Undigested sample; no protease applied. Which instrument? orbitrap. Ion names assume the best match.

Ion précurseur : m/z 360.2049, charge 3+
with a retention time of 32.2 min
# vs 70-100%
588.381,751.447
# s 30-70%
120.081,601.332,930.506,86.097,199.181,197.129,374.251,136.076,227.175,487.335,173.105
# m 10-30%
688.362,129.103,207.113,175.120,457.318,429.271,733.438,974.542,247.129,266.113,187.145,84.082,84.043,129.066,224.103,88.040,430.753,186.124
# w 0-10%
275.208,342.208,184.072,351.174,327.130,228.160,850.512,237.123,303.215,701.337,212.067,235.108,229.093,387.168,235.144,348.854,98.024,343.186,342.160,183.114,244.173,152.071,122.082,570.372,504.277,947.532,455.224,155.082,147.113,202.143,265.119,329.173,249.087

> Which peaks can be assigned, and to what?
84.082: K-NH3 immonium | 86.097: L/I immonium | 136.076: Y immonium | 175.120: y1 | 212.067: b2-NH3 | 229.093: b2 | 244.173: y4++ | 303.215: y2 | 374.251: y3 | 487.335: y4 | 570.372: y5-H2O | 588.381: y5 | 733.438: y6-H2O | 751.447: y6 | 850.512: y7 | 947.532: y8-NH3

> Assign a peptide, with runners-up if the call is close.
NNVYTIAKR 99%

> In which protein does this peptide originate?
AP-2 complex subunit beta (AP2B1, P63010), residues 871 to 879.

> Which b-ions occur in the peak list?
b2.

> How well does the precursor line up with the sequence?
The mass error is -0.2 ppm, as the calculated m/z is 360.2050.

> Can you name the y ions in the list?
y1, y2, y3, y4, y5, y6 and y7.